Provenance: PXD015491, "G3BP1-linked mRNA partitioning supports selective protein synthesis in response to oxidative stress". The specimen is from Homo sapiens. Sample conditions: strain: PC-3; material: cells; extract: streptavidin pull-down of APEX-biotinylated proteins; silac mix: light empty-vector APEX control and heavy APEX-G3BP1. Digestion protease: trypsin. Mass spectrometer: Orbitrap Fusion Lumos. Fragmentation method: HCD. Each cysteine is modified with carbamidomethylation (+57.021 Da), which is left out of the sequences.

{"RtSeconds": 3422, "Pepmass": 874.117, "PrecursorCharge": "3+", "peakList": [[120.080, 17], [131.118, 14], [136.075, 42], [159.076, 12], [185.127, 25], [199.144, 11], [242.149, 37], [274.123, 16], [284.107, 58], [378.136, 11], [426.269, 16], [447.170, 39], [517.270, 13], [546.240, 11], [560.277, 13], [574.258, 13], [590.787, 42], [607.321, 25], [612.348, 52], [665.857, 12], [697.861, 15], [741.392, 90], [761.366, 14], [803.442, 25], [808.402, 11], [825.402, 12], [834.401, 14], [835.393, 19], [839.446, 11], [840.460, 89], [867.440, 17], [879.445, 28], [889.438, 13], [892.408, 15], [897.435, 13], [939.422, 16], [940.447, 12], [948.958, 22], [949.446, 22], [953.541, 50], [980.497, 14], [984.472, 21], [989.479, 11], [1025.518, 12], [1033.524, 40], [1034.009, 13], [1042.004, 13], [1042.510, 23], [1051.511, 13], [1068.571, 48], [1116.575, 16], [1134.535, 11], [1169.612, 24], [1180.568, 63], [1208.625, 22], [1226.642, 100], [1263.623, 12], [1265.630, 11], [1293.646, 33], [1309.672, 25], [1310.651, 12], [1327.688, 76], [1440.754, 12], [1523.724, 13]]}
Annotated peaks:
m/z 185.127: y1 +R[Label:13C(6)15N(4)]
m/z 426.269: y3 +QL
m/z 612.348: y4 +W
m/z 741.392: y5 +E
m/z 840.460: y6 +V
m/z 953.541: y7 +L
m/z 1068.571: y8 +D
m/z 1169.612: y9 +T
m/z 1226.642: y10 +G
m/z 1327.688: y11 +T
m/z 242.149: b2 +LQ
m/z 607.321: b5 +VEH
m/z 803.442: b7 +PV
m/z 1033.524: b9 +TE
m/z 517.270: b9^2
m/z 1180.568: b10 +M[Oxidation]
m/z 590.787: b10^2
m/z 1293.646: b11 +I
m/z 697.861: b12^2 +T
m/z 834.401: b15^2 +GTD
m/z 1208.625: y10-H2O
m/z 1309.672: y11-H2O
m/z 1310.651: y11-NH3
m/z 1116.575: b10-CH4SO
m/z 825.402: b15-H2O^2
m/z 159.076: int TG
m/z 378.136: int TEM[Oxidation]
m/z 574.258: int PVTEM[Oxidation]
What it could be:
#1 LQVEHPVTEM[Oxidation]ITGTDLVEWQLR[Label:13C(6)15N(4)] (99%)
Modified residues: oxidation on M10 and a heavy SILAC label on R22
Explained intensity: 62%
Bonds covered: 15 of 21
Protein: Methylcrotonoyl-CoA carboxylase subunit alpha, mitochondrial (MCCC1, Q96RQ3)
Location: 340-361
Precursor neutral mass: 2619.329 Da
Stretches of unproven order: L1-Q2, V3-H5, P6-V7, T8-E9, Q20-L21